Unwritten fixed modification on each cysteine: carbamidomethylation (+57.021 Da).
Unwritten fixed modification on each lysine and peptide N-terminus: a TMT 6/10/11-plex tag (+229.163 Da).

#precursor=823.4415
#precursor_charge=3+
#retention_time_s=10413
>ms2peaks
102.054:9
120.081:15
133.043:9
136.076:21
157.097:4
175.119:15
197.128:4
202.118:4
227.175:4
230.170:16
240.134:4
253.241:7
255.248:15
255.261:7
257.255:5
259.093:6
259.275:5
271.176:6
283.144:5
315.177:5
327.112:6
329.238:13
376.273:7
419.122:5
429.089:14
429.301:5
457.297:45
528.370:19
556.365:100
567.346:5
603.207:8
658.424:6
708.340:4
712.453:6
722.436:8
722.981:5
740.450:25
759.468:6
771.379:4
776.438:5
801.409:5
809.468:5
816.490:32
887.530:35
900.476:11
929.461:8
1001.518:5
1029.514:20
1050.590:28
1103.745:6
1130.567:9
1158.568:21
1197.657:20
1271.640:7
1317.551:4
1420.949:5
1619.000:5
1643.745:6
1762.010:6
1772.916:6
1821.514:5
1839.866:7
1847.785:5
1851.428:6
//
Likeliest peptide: VQVPSCEEIFYAGTGSLLLR
Chance of being right: 99%
Other candidates: none in contention
Mods: only the fixed ones
Elemental formula: C108[13C]4H179N26[15N]O33S
Error: +1.7 ppm
Matched intensity: 73%
Bond coverage: 14 of 19
Taxon: Cyprinodon variegatus
Observed mass: 2467.303 Da
Assigned peaks:
556.365	b3
457.297	b2
887.530	y9
816.490	y8
1050.590	y10
740.450	b5
136.076	imm Y
1158.568	b8
1197.657	y11
1029.514	b7
528.370	a3
230.170	cleaved tag
120.081	imm F
175.119	y1
329.238	b1
900.476	b6
102.054	imm E
1130.567	a8
133.043	imm C(cam)
722.436	b5-H2O
603.207	int PSCEE
1271.640	b9
658.424	y6
712.453	a5
271.176	y2-NH3
259.093	int EE
759.468	y7
429.301	a2
419.122	int CEE
227.175	int LL
197.128	int VP

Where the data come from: Sample species: Cyprinodon variegatus. Conditions of this sample: run type: fraction series; material: liver; sex: male; TMT mix: 5 ethinyl estradiol 100 ng/L pools and 5 solvent control (DMSO) pools; time: 7 days exposure. Enzymatic digestion was performed using trypsin. The measurements were made on LTQ Orbitrap Elite.